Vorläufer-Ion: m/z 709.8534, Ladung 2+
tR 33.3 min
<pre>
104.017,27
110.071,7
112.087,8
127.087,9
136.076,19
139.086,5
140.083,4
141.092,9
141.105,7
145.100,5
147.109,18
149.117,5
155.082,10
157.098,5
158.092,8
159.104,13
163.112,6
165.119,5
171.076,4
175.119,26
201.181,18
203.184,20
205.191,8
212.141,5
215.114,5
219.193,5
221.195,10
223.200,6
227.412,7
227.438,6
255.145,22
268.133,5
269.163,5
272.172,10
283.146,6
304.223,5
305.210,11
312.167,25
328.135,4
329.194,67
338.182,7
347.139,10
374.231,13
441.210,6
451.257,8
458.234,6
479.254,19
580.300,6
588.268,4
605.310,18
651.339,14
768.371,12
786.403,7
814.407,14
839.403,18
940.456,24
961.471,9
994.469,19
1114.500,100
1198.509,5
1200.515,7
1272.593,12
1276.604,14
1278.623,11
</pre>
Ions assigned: 175.119: y1 | 272.172: y2 | 329.194: y3 | 458.234: y4 | 605.310: y5 | 768.371: y6 | 839.403: y7 | 940.456: y8 | 479.254: b1 | 580.300: b2 | 651.339: b3 | 814.407: b4 | 961.471: b5 | 158.092: y1-NH3 | 255.145: y2-NH3 | 312.167: y3-NH3 | 441.210: y4-NH3 | 588.268: y5-NH3 | 451.257: a1 | 127.087: int. GP-CO | 155.082: int. GP | 112.087: immonium R-NH3 | 136.076: immonium Y | 305.210: cleaved tag
Top candidate: (+304.21)-C(+71.04)TAYFEGPR (confidence 0.90)
Molecular formula: C56[13C]7H95N16[15N]O18S
Mass error: -3.1 ppm
Share of listed intensity explained: 46%
Bonds covered: 8 of 8
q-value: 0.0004
Measured neutral mass: 1417.692 Da

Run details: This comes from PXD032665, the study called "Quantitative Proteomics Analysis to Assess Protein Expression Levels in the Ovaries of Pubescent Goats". The specimen is from Capra hircus. Recorded for this sample: strain: Anhui white goat; material: ovary; itraq mix: prepubertal and pubertal ovaries. The peptides result from digestion with trypsin. The mass spectrometer used for acquisition was Q Exactive HF.